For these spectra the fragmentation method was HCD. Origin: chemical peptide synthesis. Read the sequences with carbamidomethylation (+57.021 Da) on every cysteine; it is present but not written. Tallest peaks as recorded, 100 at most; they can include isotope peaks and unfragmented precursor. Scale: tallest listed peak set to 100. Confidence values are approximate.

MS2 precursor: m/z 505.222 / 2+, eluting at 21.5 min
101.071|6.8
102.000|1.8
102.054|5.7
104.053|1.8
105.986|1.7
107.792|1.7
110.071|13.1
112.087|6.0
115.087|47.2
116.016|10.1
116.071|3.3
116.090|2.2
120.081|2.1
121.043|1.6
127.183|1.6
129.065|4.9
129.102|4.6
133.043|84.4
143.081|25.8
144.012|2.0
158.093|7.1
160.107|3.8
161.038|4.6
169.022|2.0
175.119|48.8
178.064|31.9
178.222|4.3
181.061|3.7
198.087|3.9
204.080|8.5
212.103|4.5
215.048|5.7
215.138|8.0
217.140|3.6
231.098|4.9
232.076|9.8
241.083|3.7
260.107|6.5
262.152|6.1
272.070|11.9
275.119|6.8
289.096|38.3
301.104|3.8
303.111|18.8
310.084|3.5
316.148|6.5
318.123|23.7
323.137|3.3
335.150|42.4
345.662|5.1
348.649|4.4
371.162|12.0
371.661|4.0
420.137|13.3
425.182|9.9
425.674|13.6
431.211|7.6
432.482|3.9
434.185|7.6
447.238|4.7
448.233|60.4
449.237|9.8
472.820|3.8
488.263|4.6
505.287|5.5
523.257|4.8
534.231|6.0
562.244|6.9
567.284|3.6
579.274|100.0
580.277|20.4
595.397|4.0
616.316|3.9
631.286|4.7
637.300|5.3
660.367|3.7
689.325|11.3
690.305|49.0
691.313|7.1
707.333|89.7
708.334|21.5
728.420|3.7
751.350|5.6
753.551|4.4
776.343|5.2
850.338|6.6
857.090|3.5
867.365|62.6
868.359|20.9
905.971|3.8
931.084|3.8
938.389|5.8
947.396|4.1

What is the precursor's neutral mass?
Take the m/z, subtract 1.00728, multiply what remains by 2, and you get 1008.429 Da.

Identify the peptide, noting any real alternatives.
1) AACQMLCR (confident)

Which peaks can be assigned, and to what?
Q immonium 101.071; M immonium 104.053; R-NH3 immonium 112.087; a2 115.087; a2+i 116.090; C(cam) immonium 133.043; b2 143.081; y1-NH3 158.093; y1 175.119; AC-CO internal 204.080; AC internal 232.076; QM internal 260.107; a3 275.119; CQ internal 289.096; b3 303.111; y2-NH3 318.123; y2 335.150; CQM internal 420.137; y6-NH3²⁺ 425.674; y3-NH3 431.211; y6²⁺ 434.185; y3 448.233; y3+i 449.237; y4-NH3 562.244; y4 579.274; y4+i 580.277; y5-NH3 690.305; y5-NH3+i 691.313; y5 707.333; y5+i 708.334; y6-NH3 850.338; y6 867.365

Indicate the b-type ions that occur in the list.
b2 and b3.

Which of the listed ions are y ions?
y1, y2, y3, y4, y5 and y6.

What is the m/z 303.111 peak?
The signal at m/z 303.111 corresponds to b3, namely the first 3 residues (AAC), charge 1+.

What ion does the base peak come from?
The peak at m/z 579.274 comes from y4, that is, the last 4 residues (MLCR), charge 1+.